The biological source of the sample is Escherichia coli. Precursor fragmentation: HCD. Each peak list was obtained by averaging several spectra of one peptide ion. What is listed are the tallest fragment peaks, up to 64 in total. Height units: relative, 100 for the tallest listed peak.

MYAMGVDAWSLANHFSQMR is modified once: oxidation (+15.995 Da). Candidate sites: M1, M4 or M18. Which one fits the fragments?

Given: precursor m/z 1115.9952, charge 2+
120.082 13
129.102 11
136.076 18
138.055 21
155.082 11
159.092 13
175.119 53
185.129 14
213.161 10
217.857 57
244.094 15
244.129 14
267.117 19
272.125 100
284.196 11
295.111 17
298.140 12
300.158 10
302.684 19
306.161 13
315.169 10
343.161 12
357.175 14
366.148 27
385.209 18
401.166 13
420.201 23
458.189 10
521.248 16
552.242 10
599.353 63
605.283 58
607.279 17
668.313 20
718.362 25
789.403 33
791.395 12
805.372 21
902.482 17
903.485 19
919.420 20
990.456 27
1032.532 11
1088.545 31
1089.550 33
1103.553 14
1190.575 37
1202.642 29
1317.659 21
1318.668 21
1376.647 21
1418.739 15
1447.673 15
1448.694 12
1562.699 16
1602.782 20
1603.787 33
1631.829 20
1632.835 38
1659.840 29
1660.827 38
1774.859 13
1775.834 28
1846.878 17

A modification at M4 accounts for b2 at 295.111 and b3 at 366.148, whereas one at M1 does not. Localization to M4 is in line with y8 at 990.456, y10 at 1190.575 and y11 at 1376.647; localization to M18 is not. The modification is located at M4, i.e. MYAM[Oxidation]GVDAWSLANHFSQMR.

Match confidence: 99%
Fragment matches: imm(F) at 120.082, imm(Y) at 136.076, imm(W) at 159.092, y1 at 175.119, a2 at 267.117, int(GVD) at 272.125, b2 at 295.111, y2 at 306.161, int(GVDA) at 343.161, b3 at 366.148, y4 at 521.248, b6-CH4SO at 605.283, y5 at 668.313, y6 at 805.372, y7 at 919.420, y8 at 990.456, y9 at 1103.553, y10 at 1190.575, y11 at 1376.647, y12 at 1447.673, y12 isotope at 1448.694, y13 at 1562.699